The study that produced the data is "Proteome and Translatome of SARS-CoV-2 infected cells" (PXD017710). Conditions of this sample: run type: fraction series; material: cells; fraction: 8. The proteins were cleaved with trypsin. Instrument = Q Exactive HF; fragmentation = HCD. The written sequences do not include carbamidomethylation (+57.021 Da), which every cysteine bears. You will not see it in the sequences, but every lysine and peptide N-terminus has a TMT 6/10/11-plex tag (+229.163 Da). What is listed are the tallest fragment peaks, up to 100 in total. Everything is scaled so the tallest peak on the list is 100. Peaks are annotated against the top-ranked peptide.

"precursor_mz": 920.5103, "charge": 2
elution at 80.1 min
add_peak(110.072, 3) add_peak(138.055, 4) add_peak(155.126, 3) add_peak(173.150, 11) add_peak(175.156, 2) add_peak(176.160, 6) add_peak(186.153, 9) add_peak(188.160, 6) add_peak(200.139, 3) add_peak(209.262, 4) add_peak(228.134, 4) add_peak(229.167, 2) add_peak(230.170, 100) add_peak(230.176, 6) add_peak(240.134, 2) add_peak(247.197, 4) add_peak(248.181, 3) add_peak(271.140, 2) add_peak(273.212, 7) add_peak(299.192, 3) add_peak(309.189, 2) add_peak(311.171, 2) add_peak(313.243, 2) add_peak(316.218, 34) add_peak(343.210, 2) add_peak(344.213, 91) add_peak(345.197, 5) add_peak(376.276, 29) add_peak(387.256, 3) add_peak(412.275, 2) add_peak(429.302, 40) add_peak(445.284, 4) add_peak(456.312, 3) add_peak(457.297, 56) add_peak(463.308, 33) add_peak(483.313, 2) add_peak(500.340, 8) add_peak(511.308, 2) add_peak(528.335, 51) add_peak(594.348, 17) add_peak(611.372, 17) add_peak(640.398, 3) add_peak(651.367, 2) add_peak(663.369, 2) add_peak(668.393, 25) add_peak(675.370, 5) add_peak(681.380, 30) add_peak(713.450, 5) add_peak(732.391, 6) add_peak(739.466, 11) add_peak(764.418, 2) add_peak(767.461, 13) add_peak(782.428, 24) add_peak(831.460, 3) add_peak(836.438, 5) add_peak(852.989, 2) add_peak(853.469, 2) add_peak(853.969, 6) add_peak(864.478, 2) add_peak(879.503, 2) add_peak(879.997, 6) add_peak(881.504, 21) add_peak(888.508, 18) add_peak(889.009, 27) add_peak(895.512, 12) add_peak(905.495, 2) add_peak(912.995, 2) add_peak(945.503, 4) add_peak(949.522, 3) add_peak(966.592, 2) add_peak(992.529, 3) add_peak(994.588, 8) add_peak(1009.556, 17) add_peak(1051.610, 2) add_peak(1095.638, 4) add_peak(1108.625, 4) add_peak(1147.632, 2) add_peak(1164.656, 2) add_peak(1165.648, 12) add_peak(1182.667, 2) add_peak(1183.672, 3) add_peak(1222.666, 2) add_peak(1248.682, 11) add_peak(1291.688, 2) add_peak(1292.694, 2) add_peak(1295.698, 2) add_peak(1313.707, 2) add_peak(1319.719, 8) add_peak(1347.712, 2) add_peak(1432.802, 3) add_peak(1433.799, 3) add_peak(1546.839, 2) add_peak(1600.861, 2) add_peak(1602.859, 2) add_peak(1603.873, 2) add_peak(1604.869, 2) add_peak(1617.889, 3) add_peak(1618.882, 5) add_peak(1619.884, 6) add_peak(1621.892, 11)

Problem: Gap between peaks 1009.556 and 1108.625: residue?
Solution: Between the peaks lies a gap of 99.069, matching valine (V), for which the residue mass is 99.068.

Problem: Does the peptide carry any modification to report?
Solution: Modified: yes (oxidation on M4).

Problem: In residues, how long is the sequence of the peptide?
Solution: 13 residues in total.

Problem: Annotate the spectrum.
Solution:
* 376.276 = y1
* 463.308 = y2
* 594.348 = y3
* 681.380 = y4
* 782.428 = y5
* 895.512 = y6
* 1009.556 = y7
* 1108.625 = y8
* 1165.648 = y9
* 344.213 = b1
* 457.297 = b2
* 528.335 = b3
* 675.370 = b4
* 732.391 = b5
* 831.460 = b6
* 945.503 = b7
* 663.369 = y4-18
* 764.418 = y5-18
* 992.529 = y7-17
* 1147.632 = y9-18
* 1248.682 = y10-64
* 1319.719 = y11-64
* 1432.802 = y12-64
* 511.308 = b3-17
* 611.372 = b4-64
* 668.393 = b5-64
* 767.461 = b6-64
* 881.504 = b7-64
* 994.588 = b8-64
* 1095.638 = b9-64
* 1182.667 = b10-64
* 1313.707 = b11-64
* 316.218 = a1
* 429.302 = a2
* 500.340 = a3
* 888.508 = precursor-64^2+
* 200.139 = internal NL-28
* 228.134 = internal NL
* 271.140 = internal GVN
* 230.170 = intact tag
* 889.009 = precursor-64^2+ isotope
* 1183.672 = b10-64 isotope
* 1433.799 = y12-64 isotope

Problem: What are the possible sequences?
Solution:
- NLAM[Oxidation]GVNLTSMSK (confidence 0.99)

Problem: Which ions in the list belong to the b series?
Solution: b1, b2, b3, b4, b5, b6 and b7.

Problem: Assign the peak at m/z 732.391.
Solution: m/z 732.391, ion b5, the first 5 residues (NLAMG), charge 1+.

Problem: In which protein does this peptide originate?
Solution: Proliferating cell nuclear antigen (PCNA, P12004), residues 65 to 77.